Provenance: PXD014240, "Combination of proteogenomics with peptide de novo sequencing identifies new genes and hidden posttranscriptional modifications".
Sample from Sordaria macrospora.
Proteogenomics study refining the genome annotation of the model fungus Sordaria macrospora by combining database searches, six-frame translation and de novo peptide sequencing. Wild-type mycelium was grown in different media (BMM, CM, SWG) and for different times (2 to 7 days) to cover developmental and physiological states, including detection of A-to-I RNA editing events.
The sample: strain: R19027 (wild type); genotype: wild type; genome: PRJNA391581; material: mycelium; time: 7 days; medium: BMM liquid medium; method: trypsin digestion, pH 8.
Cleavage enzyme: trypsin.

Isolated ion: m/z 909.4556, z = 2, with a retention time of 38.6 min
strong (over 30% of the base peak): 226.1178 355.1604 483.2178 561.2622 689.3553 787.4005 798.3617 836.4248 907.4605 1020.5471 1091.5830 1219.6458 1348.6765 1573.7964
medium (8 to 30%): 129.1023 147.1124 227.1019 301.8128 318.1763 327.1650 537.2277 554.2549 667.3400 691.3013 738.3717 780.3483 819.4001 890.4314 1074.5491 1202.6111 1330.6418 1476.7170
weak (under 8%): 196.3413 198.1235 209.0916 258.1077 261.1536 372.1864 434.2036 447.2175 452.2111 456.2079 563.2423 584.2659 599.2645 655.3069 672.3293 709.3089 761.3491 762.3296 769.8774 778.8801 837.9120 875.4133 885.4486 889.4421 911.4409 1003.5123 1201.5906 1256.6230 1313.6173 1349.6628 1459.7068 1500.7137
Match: [+42.0106]-TTPQEQAIAFKNEGNK
Confidence: 99%
Lower-ranked matches: n/a
Precursor mass error: +0.6 ppm | Explained intensity: 87% | Bonds covered: 14 of 15 | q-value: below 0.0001 | Protein match: Serine/threonine-protein phosphatase (SMACR_04499, A0A8S9A1T8) | Observed mass: 1816.897 Da | Order not fixed by the main ion series: P3-Q4
Interpreted peaks:
129.1023  y1-H2O
147.1124  y1
198.1235  PQ-CO internal
226.1178  PQ internal
227.1019  b2-H2O
258.1077  QE internal
261.1536  y2
318.1763  y3
327.1650  TPQ internal
355.1604  PQE internal
372.1864  KNE internal
447.2175  y4
452.2111  b4-H2O
456.2079  TPQE internal
483.2178  PQEQ internal
554.2549  PQEQA internal
561.2622  y5
599.2645  b5
667.3400  PQEQAI internal
672.3293  y6-NH3
689.3553  y6
709.3089  b6-H2O
778.8801  y14-NH3^2
780.3483  b7-H2O
787.4005  y14^2
798.3617  b7
819.4001  y7-NH3
836.4248  y7
837.9120  y15^2
889.4421  y8-H2O
890.4314  y8-NH3
907.4605  y8
911.4409  b8
1003.5123  y9-NH3
1020.5471  y9
1074.5491  y10-NH3
1091.5830  y10
1202.6111  y11-NH3
1219.6458  y11
1348.6765  y12
1459.7068  y13-NH3
1500.7137  b13
1573.7964  y14